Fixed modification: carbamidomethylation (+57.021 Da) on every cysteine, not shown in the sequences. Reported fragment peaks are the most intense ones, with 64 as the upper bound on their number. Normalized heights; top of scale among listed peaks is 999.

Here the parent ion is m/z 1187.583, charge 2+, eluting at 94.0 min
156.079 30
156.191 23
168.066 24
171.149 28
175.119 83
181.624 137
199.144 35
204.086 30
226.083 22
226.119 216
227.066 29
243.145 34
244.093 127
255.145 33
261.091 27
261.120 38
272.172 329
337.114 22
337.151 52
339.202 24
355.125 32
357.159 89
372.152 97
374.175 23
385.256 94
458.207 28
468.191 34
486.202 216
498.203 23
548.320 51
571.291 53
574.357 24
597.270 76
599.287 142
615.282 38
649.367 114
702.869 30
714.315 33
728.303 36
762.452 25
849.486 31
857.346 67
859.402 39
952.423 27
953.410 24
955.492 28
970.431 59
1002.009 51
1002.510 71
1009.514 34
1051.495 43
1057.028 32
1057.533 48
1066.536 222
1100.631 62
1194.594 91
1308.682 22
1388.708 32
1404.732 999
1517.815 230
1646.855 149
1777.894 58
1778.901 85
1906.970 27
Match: DQQPQMELPLQGCSITYIPR
How sure: high, 99%
Not ruled out: none found
Molecular formula: C102H164N28O33S2 | Calculated mass: 2373.1457 Da | Intensity explained: 80% | Bonds covered: 16 of 19 | Source protein: Actin filament-associated protein 1 (Afap1, A0A8C2MWP3) | Protein positions: 189-208 | Neutral mass: 2373.151 Da | Residues the ladder does not order: D1-Q2, P4-Q5, P9-L10
Identified fragments:
y1: 175.119
y2: 272.172
y3: 385.256
y4: 548.320
y5: 649.367
y6: 762.452
y7: 849.486
y8: 1009.514
y9: 1066.536
y10: 1194.594
y12: 1404.732
y12²⁺: 702.869
y13: 1517.815
y14: 1646.855
y15: 1777.894
y17²⁺: 1002.009
b2: 244.093
b3: 372.152
b6: 728.303
b7: 857.346
b8: 970.431
y2-NH3: 255.145
y18-H2O²⁺: 1057.028
y18-NH3²⁺: 1057.533
b2-H2O: 226.083
b2-NH3: 227.066
b3-NH3: 355.125
b8-H2O: 952.423
b8-NH3: 953.410
internal-QP: 226.119
internal-ME: 261.091
internal-PLQ: 339.202
internal-PQM: 357.159
internal-MEL: 374.175
internal-PQME: 486.202
internal-PQMEL: 599.287
y17²⁺+i: 1002.510
y15+i: 1778.901

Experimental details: Origin (species): Cricetulus griseus. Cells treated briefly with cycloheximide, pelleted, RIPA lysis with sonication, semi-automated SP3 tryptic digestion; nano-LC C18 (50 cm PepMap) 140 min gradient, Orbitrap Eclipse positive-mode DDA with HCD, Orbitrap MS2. The sample: strain: CHO-K1GS (non-antibody producing); material: cell pellet; medium: CD FortiCHO with 4 mM L-glutamine; treatment: cycloheximide before harvest; dose: 100 µg/ml for 5 min; time: 96 h (exponential phase). Protease: trypsin. Peptides were fragmented with HCD and the spectra were recorded on Orbitrap Eclipse.